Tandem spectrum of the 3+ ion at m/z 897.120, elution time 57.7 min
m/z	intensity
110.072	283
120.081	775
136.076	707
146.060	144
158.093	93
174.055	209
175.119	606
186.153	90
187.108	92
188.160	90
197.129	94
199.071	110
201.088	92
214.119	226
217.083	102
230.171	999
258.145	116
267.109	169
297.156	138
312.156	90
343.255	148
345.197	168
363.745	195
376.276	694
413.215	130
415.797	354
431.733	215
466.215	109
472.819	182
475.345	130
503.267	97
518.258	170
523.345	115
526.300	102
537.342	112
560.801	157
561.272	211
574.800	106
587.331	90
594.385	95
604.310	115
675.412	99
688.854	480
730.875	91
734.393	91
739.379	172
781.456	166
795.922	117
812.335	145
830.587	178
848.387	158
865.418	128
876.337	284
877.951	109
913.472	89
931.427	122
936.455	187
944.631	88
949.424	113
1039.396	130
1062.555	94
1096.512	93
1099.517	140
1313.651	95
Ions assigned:
175.119,y1 +R
604.310,y6
865.418,y8 +FN
936.455,y9 +A
1099.517,y10 +Y
1313.651,y12 +TL
345.197,b1 +[TMT6plex]-D
561.272,b3 +TD
518.258,b6 2+ +RQW[Trp->Kynurenin]
574.800,b7 2+ +L
688.854,b9 2+ +ID
739.379,b10 2+ +T
795.922,b11 2+ +L
158.093,y1-NH3
848.387,y8-NH3
120.081,imm. F
136.076,imm. Y
230.171,whole tag
Candidate: [TMT6plex]-DTDRQW[Trp->Kynurenin]LIDTLYAFNSGAVDR 0.85
Modified residues: a TMT 6/10/11-plex tag on the N-terminus and oxidation to kynurenine on W6; Chemical formula: C115[13C]4H182N31[15N]O39; Bond coverage: 11 of 20; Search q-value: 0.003; Protein: 26S proteasome non-ATPase regulatory subunit 13 (Psmd13, Q9WVJ2); Measured neutral mass: 2688.338 Da; Order taken from the database: T2-D3, R4-W6, I8-D9, F14-N15, S16-D20

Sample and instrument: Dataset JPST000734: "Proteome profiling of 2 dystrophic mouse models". The sample comes from Mus musculus. The sample: strain: C57BL/6 background; material: tibialis anterior muscle; health: mixed: healthy and Duchenne muscular dystrophy models; multiplexed genotypes: wild type, mdx, mdx52 (3 mice each); fraction: IEF fraction 18. Proteolysis: trypsin. The spectra come from Q Exactive, and fragmentation was by HCD.